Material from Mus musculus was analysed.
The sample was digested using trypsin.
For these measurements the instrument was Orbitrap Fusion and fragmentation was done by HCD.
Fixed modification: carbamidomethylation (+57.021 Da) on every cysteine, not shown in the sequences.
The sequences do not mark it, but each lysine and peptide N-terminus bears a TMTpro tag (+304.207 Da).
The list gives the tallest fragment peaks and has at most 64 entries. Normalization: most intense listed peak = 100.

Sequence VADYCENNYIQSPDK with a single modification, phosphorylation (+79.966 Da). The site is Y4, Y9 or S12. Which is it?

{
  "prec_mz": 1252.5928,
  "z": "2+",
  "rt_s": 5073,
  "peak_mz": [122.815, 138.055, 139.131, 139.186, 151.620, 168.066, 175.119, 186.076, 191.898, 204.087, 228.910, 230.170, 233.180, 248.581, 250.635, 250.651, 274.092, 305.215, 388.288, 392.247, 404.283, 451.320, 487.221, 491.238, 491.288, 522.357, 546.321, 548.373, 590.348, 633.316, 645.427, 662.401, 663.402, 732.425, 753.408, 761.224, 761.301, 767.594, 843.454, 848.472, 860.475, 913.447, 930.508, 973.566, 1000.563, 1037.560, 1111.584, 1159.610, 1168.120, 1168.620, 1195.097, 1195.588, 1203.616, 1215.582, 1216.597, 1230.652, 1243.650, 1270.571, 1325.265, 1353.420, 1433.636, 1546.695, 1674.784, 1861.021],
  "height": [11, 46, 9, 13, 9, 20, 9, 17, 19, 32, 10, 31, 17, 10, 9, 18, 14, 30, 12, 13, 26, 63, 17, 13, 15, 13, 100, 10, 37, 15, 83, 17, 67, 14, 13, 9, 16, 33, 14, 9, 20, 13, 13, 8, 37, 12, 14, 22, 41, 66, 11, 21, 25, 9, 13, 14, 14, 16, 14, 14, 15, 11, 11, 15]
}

The modified residue is S12: VADYCENNYIQS(ph)PDK. Placement on S12 fits b(9) at 1433.636 and b(11) at 1674.784; placement on Y9 does not. S12 accounts for b(5) at 913.447, b(8) at 1270.571 and b(9) at 1433.636, which Y4 cannot do.

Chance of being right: 99%
Fragment assignments:
ion	m/z
whole tag	305.215
b(1)	404.283
y(1)	451.320
b(3)	590.348
y(3)	663.402
y(4)-H3PO4	732.425
b(4)	753.408
y(5)-H3PO4	860.475
b(5)	913.447
y(6)-H3PO4	973.566
y(7)-H2O	1216.597
b(8)	1270.571
b(9)	1433.636
b(11)	1674.784